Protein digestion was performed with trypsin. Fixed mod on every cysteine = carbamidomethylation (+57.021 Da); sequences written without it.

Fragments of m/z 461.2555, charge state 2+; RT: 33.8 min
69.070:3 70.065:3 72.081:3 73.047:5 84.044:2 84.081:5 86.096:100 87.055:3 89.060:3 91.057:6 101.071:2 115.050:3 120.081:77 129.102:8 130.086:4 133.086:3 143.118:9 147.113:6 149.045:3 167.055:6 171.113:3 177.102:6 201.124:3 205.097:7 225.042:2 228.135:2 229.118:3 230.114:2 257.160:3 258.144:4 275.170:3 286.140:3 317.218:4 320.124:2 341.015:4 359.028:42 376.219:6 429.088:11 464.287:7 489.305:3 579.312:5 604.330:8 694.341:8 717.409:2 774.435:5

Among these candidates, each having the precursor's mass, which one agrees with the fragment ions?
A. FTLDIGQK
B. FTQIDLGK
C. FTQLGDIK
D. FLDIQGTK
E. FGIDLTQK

(E)

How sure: 99%
Identified fragments:
| m/z | ion |
|---|---|
| 147.113 | y1 |
| 275.170 | y2 |
| 376.219 | y3 |
| 489.305 | y4 |
| 604.330 | y5 |
| 717.409 | y6 |
| 774.435 | y7 |
| 205.097 | b2 |
| 129.102 | y1-H2O |
| 130.086 | y1-NH3 |
| 257.160 | y2-H2O |
| 258.144 | y2-NH3 |
| 177.102 | a2 |
| 143.118 | int(GI-CO) |
| 171.113 | int(GI) |
| 201.124 | int(ID-CO) |
| 229.118 | int(ID) |
| 230.114 | int(TQ) |
| 286.140 | int(GID) |
| 84.044 | imm Q-NH3 |
| 84.081 | imm K-NH3 |
| 86.096 | imm L/I |
| 101.071 | imm Q |
| 120.081 | imm F |